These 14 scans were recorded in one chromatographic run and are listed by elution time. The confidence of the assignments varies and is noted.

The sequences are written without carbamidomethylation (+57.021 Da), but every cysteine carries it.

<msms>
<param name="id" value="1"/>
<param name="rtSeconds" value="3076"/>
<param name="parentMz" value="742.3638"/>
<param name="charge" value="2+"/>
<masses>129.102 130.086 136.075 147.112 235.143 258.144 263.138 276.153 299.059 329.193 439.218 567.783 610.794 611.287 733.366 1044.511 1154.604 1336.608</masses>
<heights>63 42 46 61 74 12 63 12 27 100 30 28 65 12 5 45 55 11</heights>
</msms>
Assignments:
y_1 +K: 147.112
y_2 +E: 276.153
y_3 +Y: 439.218
y_10++: 610.794
b_2 +VY: 263.138
b_9: 1044.511
b_11 +YE: 1336.608
y_1-H2O: 129.102
y_1-NH3: 130.086
y_2-H2O: 258.144
a_2: 235.143
Imm-Y: 136.075
Putative IDs: {"VYSPTRQPDYEK as its M+1 isotope": "fairly confident"}

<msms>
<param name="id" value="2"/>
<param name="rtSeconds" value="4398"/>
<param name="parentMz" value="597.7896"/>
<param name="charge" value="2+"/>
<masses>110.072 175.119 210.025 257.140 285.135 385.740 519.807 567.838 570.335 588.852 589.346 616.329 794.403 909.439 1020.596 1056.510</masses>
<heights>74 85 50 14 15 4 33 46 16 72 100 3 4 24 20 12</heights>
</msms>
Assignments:
y_1 +R: 175.119
y_8: 909.439
y_9 +F: 1056.510
b_2 +HF: 285.135
a_2: 257.140
Imm-H: 110.072
Putative IDs: {"HFDGYLGTQR as its M+1 isotope": "fairly confident"}

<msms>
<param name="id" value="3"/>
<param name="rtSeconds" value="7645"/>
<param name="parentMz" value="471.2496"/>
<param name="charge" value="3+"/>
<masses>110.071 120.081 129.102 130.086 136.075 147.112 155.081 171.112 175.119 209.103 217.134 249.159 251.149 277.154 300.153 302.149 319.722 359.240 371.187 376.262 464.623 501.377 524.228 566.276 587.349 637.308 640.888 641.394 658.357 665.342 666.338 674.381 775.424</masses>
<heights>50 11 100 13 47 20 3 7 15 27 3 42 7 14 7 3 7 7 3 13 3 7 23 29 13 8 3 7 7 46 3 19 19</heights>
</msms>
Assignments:
y_1 +R: 175.119
y_3 +AL: 359.240
y_5 +DL: 587.349
y_6 +S: 674.381
y_7 +T: 775.424
b_2 +HA: 209.103
b_5 +PAM(ox): 524.228
b_6 +L: 637.308
internal DLA: 300.153
Imm-H: 110.071
Putative IDs: {"HAPAM(ox)LTSDLALR": "leaning", "HAPSMLTSDLALR": "doubtful"}
Another sequence also explains some of the peaks.

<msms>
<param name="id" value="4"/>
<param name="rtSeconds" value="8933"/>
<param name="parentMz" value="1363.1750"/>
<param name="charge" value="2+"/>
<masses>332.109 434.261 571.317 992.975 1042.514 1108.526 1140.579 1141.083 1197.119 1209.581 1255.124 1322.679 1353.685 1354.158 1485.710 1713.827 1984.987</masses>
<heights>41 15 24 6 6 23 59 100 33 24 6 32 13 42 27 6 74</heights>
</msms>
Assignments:
y_4: 434.261
y_5 +H: 571.317
y_10: 1108.526
y_11 +T: 1209.581
y_12 +L: 1322.679
y_13 +Y: 1485.710
y_18: 1984.987
y_18++: 992.975
y_19++ +V: 1042.514
y_21++ +PV: 1140.579
y_22++ +L: 1197.119
b_3 +TDD: 332.109
precursor-H2O++: 1353.685
precursor-NH3++: 1354.158
y_21++ 13C: 1141.083
Putative IDs: {"TDDLPVVGSQNLYLTGHDEVHSISK as its M+1 isotope": "tentative", "TDDLPVVGSQNLYLTGHDEVHSLSK as its M+1 isotope": "tentative"}
The sequence fits with Ile and with Leu.

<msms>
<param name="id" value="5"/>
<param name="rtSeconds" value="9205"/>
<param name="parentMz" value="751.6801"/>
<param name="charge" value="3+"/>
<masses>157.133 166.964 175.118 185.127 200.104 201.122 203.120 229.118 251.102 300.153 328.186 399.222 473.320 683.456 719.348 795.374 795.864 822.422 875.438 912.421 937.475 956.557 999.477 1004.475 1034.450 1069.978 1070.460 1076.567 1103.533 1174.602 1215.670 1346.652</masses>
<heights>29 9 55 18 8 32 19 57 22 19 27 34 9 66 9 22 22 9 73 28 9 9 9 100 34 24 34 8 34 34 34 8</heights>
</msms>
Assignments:
y_1 +R: 175.118
y_4 +GLK: 473.320
y_6 +PI: 683.456
y_9 +SGE: 956.557
y_12 +CDD: 1346.652
y_14++ +GW: 795.374
y_16++ +SF: 912.421
y_18++ +DE: 1034.450
y_19++ +A: 1069.978
b_2 +IA: 185.127
b_3 +D: 300.153
a_2: 157.133
Putative IDs: {"IADESFGWCDDSGEPIGLKR as its M+1 isotope": "confident"}

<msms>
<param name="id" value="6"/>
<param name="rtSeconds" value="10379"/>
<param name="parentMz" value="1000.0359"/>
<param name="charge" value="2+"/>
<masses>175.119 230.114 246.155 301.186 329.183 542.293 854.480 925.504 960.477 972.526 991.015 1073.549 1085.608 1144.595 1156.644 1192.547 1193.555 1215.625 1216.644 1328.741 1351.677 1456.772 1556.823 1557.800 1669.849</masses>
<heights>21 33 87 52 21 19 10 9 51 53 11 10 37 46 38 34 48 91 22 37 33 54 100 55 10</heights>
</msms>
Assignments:
y_1 +R: 175.119
y_2 +A: 246.155
y_10: 960.477
y_11 +L: 1073.549
y_12 +A: 1144.595
y_13 +A: 1215.625
y_14 +L: 1328.741
y_15 +Q: 1456.772
b_5: 542.293
b_8 +QLA: 854.480
b_9 +A: 925.504
precursor-NH3++: 991.015
Putative IDs: {"KDAQVQLAALSEAAGLADAR as its M+1 isotope": "fairly confident"}

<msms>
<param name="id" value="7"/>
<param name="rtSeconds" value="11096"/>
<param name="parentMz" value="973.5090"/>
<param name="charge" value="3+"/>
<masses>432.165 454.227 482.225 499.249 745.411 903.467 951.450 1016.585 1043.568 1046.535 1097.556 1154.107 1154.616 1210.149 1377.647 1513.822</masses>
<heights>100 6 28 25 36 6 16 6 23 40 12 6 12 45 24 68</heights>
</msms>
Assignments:
y_7: 745.411
y_10 +ANI: 1043.568
y_21++: 1046.535
y_24++ +ILT: 1210.149
b_5: 499.249
y_11-NH3: 1154.616
b_5-NH3: 482.225
Putative IDs: {"GLDNVILTPHIGGSTAEAQANIGLEVAEK as its M+1 isotope": "tentative"}

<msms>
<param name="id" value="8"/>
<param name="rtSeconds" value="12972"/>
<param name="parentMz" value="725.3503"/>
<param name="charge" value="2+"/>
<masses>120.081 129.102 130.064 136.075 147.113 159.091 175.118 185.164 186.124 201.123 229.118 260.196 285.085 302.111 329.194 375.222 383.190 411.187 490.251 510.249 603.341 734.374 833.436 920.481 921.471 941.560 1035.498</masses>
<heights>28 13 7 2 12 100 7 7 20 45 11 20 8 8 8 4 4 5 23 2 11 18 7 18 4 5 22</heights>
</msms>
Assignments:
y_1 +K: 147.113
y_2 +L: 260.196
y_3 +D: 375.222
y_4 +N(deam): 490.251
y_5 +I: 603.341
y_6 +M: 734.374
y_7 +V: 833.436
y_8 +S: 920.481
y_9 +D: 1035.498
b_2 +DL: 229.118
y_1-H2O: 129.102
a_2: 201.123
internal WD: 302.111
Imm-W: 159.091
Putative IDs: {"DLWDSVMIN(deam)DLK": "confident"}

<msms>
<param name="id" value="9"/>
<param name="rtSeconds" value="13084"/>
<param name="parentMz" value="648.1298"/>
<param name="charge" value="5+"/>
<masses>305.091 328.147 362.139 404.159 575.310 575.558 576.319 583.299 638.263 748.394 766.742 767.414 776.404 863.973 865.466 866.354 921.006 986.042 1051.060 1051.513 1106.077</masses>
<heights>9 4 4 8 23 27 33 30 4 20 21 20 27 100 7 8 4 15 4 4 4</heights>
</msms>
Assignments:
y_7: 776.404
y_16++: 863.973
y_16+++: 576.319
y_18++ +ML: 986.042
y_21+++ +PTE: 766.742
b_3 +SCG: 305.091
b_4 +V: 404.159
b_6 +SF: 638.263
b_8 +LD: 866.354
internal PTE: 328.147
internal TEM: 362.139
Putative IDs: {"SCGVSFLDAPTEMLPAALHYLGKPTDSTKK as its M+2 isotope": "fairly confident"}

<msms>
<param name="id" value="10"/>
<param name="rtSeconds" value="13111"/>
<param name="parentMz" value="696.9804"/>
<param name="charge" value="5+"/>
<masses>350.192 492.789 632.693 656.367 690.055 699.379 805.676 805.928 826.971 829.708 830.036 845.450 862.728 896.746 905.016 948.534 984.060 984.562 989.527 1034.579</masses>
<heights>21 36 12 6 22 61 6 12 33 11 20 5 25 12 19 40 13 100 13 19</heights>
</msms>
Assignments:
y_15++: 826.971
y_17++ +GV: 905.016
y_18++ +S: 948.534
y_18+++: 632.693
y_19++ +A: 984.060
y_19+++: 656.367
y_20++ +T: 1034.579
y_20+++: 690.055
y_19++ 13C: 984.562
Putative IDs: {"LFGSIGTHDIADALTASGVEVAKAEVRLPNGTIR as its M+2 isotope": "tentative"}

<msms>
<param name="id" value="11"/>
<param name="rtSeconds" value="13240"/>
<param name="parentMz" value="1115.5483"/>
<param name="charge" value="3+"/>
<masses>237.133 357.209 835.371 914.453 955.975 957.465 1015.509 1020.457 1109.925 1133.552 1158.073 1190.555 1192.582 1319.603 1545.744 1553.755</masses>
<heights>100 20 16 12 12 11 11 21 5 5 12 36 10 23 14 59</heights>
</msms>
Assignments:
y_7: 835.371
y_9 +NA: 1020.457
y_10 +L: 1133.552
y_11 +G: 1190.555
y_12 +E: 1319.603
y_27++: 1553.755
b_2 +VH: 237.133
b_16++: 955.975
Putative IDs: {"VHPTELPHLQQQLMEELEGLNASDESIER as its M+2 isotope": "tentative", "VHPTELPHLQQQLMEEIEGLNASDESIER as its M+2 isotope": "tentative"}
The sequence fits with Ile and with Leu.

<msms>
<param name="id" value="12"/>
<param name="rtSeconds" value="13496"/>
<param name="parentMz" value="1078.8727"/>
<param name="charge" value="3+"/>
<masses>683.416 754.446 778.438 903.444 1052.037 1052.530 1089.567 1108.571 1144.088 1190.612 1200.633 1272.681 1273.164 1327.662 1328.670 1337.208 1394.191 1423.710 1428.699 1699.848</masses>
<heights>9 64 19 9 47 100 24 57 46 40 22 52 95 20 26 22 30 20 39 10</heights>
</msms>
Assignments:
y_6: 683.416
y_7 +A: 754.446
y_10 +GYD: 1089.567
y_11 +T: 1190.612
y_12 +H: 1327.662
y_13 +T: 1428.699
y_20++: 1052.037
y_21++ +L: 1108.571
y_22++ +A: 1144.088
y_23++ +L: 1200.633
y_25++ +GS: 1272.681
y_27++ +DQ: 1394.191
y_20++ 13C: 1052.530
y_12 13C: 1328.670
Putative IDs: {"GANGFDQGSLALGGAINYVTHTGYDAPALQVR as its M+1 isotope": "leaning", "GAN(deam)GFDQGSLALGGAINYVTHTGYDAPALQVR": "doubtful"}
The 1 Da shift has two readings: isotope or deamidation.

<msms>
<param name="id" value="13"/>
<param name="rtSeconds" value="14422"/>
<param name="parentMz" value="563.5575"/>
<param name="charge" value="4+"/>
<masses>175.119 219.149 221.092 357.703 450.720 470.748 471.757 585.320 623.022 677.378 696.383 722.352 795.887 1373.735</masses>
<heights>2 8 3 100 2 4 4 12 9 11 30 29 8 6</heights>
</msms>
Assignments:
y_1 +R: 175.119
y_6++: 357.703
y_8++ +LD: 471.757
y_10++ +NI: 585.320
y_16+++: 623.022
y_17+++ +Y: 677.378
y_18+++ +G: 696.383
b_2 +YG: 221.092
b_6-H2O: 722.352
Putative IDs: {"YGYSLRDIINILDPQASRR as its M+1 isotope": "tentative", "YGYSLRDIINLLDPQASRR as its M+1 isotope": "doubtful"}
The sequence fits with Ile and with Leu.

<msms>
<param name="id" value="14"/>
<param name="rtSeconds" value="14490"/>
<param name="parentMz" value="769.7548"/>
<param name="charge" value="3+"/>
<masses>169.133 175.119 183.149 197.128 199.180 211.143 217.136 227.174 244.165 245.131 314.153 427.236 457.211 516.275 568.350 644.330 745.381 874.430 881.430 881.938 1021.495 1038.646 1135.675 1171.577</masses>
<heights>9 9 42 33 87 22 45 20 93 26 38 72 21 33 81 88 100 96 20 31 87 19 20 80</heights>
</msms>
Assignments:
y_1 +R: 175.119
y_9: 1038.646
y_10++ +P: 568.350
b_2 +ML: 245.131
b_11: 1171.577
a_2: 217.136
Putative IDs: {"MLEGLRGEGVEPPVILWALAR as its M+1 isotope": "tentative"}

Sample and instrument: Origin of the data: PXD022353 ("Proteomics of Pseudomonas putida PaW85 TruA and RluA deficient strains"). Species of origin: Pseudomonas putida KT2440. The sample: strain: PaW85 (KT2440 isogenic); material: whole cells; genotype: rluA deletion; medium: M9 glucose + casamino acids; time: mid-log phase. Digestion protease: trypsin. MS used: LTQ Orbitrap XL.